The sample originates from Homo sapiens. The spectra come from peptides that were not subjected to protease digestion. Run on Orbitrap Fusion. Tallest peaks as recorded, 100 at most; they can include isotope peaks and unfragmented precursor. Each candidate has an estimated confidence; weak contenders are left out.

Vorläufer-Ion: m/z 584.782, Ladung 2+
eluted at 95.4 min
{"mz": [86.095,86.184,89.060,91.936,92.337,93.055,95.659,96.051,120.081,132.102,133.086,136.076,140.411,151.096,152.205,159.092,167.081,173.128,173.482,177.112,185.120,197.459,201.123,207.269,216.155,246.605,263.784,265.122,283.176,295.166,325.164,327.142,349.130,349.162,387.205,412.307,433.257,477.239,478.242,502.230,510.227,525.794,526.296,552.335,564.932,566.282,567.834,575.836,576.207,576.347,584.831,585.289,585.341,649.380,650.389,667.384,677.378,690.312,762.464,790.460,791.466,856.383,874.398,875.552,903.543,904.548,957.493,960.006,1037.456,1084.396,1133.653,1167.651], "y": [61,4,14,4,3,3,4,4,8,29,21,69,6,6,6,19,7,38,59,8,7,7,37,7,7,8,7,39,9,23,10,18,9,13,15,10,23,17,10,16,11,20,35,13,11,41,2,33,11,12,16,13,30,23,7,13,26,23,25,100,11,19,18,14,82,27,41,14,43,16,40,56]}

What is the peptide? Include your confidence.
SLWDTSPSYI, probability 0.99

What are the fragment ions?
immonium L/I 86.095; y1 132.102; immonium Y 136.076; immonium W 159.092; a2 173.128; b2 201.123; y2 295.166; b3 387.205; b4 502.230; y5 566.282; b6 690.312; b8-H2O 856.383; b8 874.398; b9 1037.456
Likely also present: RIYPFLLM[Oxidation]V, charge 2, m/z 584.33; its peaks: y2 265.122; b3 433.257; b5 677.378; b6 790.460; b7 903.543